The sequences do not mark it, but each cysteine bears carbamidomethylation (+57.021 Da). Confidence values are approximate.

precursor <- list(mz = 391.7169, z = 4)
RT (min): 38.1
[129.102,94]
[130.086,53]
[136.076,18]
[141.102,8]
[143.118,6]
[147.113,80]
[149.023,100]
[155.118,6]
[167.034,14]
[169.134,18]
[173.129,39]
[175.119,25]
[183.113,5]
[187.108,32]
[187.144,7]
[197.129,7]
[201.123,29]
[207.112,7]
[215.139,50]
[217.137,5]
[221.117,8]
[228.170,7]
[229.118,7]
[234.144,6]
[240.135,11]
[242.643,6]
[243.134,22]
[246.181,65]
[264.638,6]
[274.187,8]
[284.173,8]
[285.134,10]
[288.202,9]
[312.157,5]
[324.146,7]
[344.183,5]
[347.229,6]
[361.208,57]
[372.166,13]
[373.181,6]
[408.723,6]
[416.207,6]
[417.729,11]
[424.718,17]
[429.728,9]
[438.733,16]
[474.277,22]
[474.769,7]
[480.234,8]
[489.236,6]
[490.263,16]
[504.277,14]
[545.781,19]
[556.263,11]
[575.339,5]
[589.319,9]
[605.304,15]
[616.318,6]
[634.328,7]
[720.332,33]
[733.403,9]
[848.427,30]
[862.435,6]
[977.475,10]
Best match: LEKDRFSVN[Deamidated]LDVK
Confidence in the match: 40%
Also possible: something else (60%)
Measured neutral mass: 1562.838 Da
Peak labels:
y1-H2O: 129.10
y1-NH3: 130.09
y1: 147.11
a2: 215.14
y2-H2O: 228.17
b2: 243.13
y2: 246.18
y3-NH3: 344.18
y3: 361.21
b7-H2O 2+: 429.73
b7 2+: 438.73
b9 2+: 545.78
y5: 589.32

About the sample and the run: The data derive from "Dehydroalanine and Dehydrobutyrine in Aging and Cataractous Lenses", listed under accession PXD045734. Sample organism: Homo sapiens. The sample: material: lens fiber cells; extract: urea-insoluble fraction; lens region: cortex. Cleaved with trypsin. MS instrument: Q Exactive | fragmentation: HCD.